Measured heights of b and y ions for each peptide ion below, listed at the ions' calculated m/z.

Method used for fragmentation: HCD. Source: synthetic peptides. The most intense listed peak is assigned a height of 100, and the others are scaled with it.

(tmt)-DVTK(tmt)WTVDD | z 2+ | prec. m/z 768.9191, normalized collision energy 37
'249.072': 6 y2
'345.197': 67 b1
'348.140': 1 y3
'444.266': 26 b2
'451.789': 49 b4 2+
'544.829': 46 b5 2+
'545.313': 40 b3
'595.353': 79 b6 2+
'635.267': 1 y5
'644.887': 27 b7 2+
'702.400': 100 b8 2+
'902.571': 7 b4
'992.525': 9 y6
'1088.651': 3 b5
'1093.573': 11 y7
'1189.698': 1 b6
'1192.641': 11 y8

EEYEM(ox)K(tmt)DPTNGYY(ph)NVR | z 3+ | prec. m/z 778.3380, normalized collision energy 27
'175.119': 38 y1
'259.092': 34 b2
'422.156': 12 b3
'426.176': 10 y6 2+
'483.197': 12 y7 2+
'582.248': 100 y9 2+
'585.763': 25 b7 2+
'631.260': 15 y4
'684.813': 15 b9 2+
'794.323': 22 y5
'818.390': 36 y11 2+
'851.345': 77 y6
'891.908': 30 y12 2+
'956.429': 17 y13 2+
'965.388': 67 y7
'1037.961': 14 y14 2+
'1066.435': 23 y8
'1163.488': 62 y9
'1170.519': 41 b7

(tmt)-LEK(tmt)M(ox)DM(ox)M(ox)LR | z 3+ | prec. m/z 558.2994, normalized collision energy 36
'175.119': 100 y1
'288.203': 29 y2
'343.254': 29 b1
'415.281': 29 b3 2+
'472.297': 29 b2
'546.312': 86 b5 2+
'582.274': 14 y4

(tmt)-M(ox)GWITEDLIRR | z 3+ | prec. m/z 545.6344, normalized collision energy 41
'175.119': 100 y1
'222.656': 3 y3 2+
'279.198': 51 y4 2+
'331.220': 4 y2
'336.711': 12 y5 2+
'377.206': 3 b1
'401.233': 8 y6 2+
'434.227': 7 b2
'444.304': 4 y3
'451.756': 6 y7 2+
'508.298': 4 y8 2+
'557.388': 7 y4
'601.338': 4 y9 2+
'620.306': 11 b3
'629.849': 21 y10 2+
'672.415': 6 y5
'733.390': 3 b4
'801.458': 4 y6
'902.505': 7 y7
'1258.690': 3 y10